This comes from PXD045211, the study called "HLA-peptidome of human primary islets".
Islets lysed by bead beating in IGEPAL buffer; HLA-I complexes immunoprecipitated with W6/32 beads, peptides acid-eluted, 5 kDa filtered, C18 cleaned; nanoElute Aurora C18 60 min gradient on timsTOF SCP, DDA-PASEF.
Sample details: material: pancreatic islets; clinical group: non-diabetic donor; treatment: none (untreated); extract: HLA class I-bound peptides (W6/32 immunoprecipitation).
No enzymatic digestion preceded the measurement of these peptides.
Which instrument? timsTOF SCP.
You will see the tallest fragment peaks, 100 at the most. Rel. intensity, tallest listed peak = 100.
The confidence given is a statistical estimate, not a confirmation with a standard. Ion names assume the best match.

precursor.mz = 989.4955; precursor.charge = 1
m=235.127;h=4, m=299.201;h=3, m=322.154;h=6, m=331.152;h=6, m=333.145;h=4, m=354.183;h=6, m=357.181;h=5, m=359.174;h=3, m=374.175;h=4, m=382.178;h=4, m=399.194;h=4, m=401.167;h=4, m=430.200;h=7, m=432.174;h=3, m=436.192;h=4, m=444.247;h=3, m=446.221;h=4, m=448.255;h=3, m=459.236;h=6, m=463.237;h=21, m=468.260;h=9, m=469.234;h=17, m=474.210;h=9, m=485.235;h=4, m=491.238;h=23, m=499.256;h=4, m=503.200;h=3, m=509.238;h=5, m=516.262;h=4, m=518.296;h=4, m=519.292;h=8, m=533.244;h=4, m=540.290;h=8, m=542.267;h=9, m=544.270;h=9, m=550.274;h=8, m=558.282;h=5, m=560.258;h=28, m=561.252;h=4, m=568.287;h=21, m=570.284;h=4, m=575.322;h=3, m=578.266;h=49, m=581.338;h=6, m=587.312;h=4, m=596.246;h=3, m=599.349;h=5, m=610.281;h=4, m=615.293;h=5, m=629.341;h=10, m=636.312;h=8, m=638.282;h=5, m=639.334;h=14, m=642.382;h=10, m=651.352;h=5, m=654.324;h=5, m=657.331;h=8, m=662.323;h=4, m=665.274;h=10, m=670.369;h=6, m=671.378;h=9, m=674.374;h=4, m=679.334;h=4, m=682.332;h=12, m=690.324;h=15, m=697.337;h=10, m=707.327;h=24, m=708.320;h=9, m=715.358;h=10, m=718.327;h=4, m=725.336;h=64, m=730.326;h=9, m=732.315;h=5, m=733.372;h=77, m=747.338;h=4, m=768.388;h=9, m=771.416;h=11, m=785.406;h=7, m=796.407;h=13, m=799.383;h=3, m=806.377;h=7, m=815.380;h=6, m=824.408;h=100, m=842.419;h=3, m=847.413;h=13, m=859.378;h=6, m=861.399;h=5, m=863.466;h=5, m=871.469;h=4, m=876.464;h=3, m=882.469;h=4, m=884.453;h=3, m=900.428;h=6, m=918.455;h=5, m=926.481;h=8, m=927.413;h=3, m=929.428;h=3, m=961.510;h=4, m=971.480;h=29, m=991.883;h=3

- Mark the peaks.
  499.26 = y4, 636.31 = y5, 733.37 = y6, 847.41 = y7, 918.46 = y8, 354.18 = b4, 491.24 = b5, 578.27 = b6, 725.34 = b7, 824.41 = b8, 715.36 = y6-H2O, 900.43 = y8-H2O, 474.21 = b5-NH3, 560.26 = b6-H2O, 561.25 = b6-NH3, 707.33 = b7-H2O, 708.32 = b7-NH3, 806.38 = b8-H2O, 463.24 = a5, 550.27 = a6, 697.34 = a7, 796.41 = a8, 971.48 = precursor-H2O, 322.15 = PHS internal, 436.19 = NPHS internal, 568.29 = PHSFV internal

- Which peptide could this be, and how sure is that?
  1) AANPHSFVF, secure, 99%